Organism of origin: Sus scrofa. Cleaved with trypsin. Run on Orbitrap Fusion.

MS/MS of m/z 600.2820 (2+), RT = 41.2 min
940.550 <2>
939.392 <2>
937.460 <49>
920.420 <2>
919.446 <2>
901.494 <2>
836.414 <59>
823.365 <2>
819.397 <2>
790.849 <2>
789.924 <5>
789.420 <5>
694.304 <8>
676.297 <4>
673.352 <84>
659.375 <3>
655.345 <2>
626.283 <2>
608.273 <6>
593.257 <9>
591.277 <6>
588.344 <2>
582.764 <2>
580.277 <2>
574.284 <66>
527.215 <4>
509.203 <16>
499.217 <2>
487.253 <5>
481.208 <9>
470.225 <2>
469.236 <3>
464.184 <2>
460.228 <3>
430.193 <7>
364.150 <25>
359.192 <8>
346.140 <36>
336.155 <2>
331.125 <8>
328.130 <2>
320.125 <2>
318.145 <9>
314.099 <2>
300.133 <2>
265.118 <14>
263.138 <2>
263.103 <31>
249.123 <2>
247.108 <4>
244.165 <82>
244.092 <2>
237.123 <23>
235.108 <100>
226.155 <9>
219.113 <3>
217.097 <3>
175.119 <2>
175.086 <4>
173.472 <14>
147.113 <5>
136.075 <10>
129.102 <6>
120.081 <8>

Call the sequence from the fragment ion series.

Taking the precursor at m/z 600.2820 with its charge of 2+, we get a neutral mass of 1198.549 Da.

y series, reading in from the C-terminus, initial value water plus a proton (19.018):
y1 147.113: +128.095 = K
y2 244.165: +97.052 = P
y3 359.192: +115.027 = D
y4 487.253: +128.061 = Q
y5 574.284: +87.031 = S
y6 673.352: +99.068 = V
y7 836.414: +163.062 = Y
y8 937.460: +101.046 = T
Whole peptide (MH+) minus the last y ion: 262.10 = perhaps D + F, or M + M (order unknown)

b ions in order from the N-terminus, measured from a proton (1.007):
b2 263.103: +262.096 = perhaps D + F, or M + M (order unknown)
b3 364.150: +101.047 = T
b4 527.215: +163.065 = Y
b5 626.283: +99.068 = V

Reading, N- to C-terminus: (262.096 Da)TYVSQDPK (unresolved stretches are given as masses).

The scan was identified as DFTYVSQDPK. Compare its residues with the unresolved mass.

DF accounts for the 262.096 gap (calc. 262.095).
The peptide's calculated mass is 1198.551 Da.

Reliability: high
Peak annotations: 147.113 -> y1+ +K, 244.165 -> y2+ +P, 359.192 -> y3+ +D, 487.253 -> y4+ +Q, 574.284 -> y5+ +S, 673.352 -> y6+ +V, 836.414 -> y7+ +Y, 937.460 -> y8+ +T, 469.236 -> y8++, 263.103 -> b2+ +DF, 364.150 -> b3+ +T, 527.215 -> b4+ +Y, 626.283 -> b5+ +V, 129.102 -> y1-H2O+, 226.155 -> y2-H2O+, 470.225 -> y4-NH3+, 655.345 -> y6-H2O+, 819.397 -> y7-NH3+, 919.446 -> y8-H2O+, 460.228 -> y8-H2O++, 346.140 -> b3-H2O+, 509.203 -> b4-H2O+, 608.273 -> b5-H2O+, 823.365 -> b7-H2O+, 235.108 -> a2+, 336.155 -> a3+, 499.217 -> a4+, 591.277 -> precursor-H2O++, 237.123 -> internal TY-CO, 244.092 -> internal QD, 247.108 -> internal TY-H2O, 249.123 -> internal FT, 263.138 -> internal YV, 265.118 -> internal TY, 331.125 -> internal SQD, 430.193 -> internal VSQD, 120.081 -> imm F, 136.075 -> imm Y